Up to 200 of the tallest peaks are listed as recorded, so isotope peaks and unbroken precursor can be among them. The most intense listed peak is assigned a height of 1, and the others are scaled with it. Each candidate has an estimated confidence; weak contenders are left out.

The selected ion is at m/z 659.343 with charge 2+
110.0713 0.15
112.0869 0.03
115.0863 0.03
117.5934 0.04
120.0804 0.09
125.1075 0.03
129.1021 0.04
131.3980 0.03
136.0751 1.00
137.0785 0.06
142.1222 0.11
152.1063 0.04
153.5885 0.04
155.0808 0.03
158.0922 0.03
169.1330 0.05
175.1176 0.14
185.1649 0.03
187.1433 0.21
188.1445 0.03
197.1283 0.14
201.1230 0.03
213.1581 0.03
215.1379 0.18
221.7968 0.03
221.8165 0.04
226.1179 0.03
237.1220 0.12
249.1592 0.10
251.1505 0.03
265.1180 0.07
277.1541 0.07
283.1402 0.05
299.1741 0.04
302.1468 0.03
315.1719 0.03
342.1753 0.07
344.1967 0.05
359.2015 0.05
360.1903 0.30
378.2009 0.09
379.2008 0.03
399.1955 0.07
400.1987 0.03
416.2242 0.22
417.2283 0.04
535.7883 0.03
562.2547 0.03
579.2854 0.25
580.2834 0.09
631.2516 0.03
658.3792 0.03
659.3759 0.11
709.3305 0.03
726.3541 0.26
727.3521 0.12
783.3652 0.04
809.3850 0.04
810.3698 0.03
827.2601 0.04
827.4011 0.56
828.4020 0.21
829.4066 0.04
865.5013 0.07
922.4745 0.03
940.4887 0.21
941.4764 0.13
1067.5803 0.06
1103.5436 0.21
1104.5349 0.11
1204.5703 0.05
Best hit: LTYLTFYGPSR
Match confidence: 0.99
PTMs: none; Calculated monoisotopic mass: 1316.6765 Da; Share of listed intensity explained: 78%; Bonds covered: 8 of 10; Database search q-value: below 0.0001; Protein match: NADH-quinone oxidoreductase, membrane subunit L (nuoL, A0A0K2G6W3); Position in protein: 432-442; Precursor neutral mass: 1316.671 Da
Annotation:
- imm(R-NH3), 112.0869
- imm(F), 120.0804
- imm(Y), 136.0751
- imm(Y) iso1, 137.0785
- int GP, 155.0808
- y_1-NH3, 158.0922
- y_1, 175.1176
- a_2, 187.1433
- a_2 iso1, 188.1445
- b_2-H2O, 197.1283
- b_2, 215.1379
- int TY-CO, 237.1220
- int YL-CO, 249.1592
- int TY, 265.1180
- int YL, 277.1541
- y_3-NH3, 342.1753
- y_3, 359.2015
- b_3-H2O, 360.1903
- b_3, 378.2009
- b_3 iso1, 379.2008
- y_4-NH3, 399.1955
- y_4-NH3 iso1, 400.1987
- y_4, 416.2242
- y_4 iso1, 417.2283
- y_5-NH3, 562.2547
- y_5, 579.2854
- y_5 iso1, 580.2834
- y_6-NH3, 709.3305
- y_6, 726.3541
- y_6 iso1, 727.3521
- y_7-H2O, 809.3850
- y_7-NH3, 810.3698
- y_7, 827.4011
- y_7 iso1, 828.4020
- y_7 iso2, 829.4066
- y_8-H2O, 922.4745
- y_8, 940.4887
- b_8-H2O, 941.4764
- y_9, 1103.5436

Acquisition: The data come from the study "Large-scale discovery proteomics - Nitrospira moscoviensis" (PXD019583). The sample originates from Nitrospira moscoviensis. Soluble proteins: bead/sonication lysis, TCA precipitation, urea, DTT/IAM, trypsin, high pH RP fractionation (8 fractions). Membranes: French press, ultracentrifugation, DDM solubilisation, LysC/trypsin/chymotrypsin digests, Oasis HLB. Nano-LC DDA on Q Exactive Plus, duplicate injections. Conditions of this sample: run type: fraction series; strain: M-1; genome: NZ_CP011801.1; material: cells; medium: NOB mineral salts medium with nitrite; setting: membrane bioreactor, steady state; extract: soluble protein fraction, high pH reversed-phase fractionated; fraction: high pH fraction 8. The proteins underwent trypsin digestion.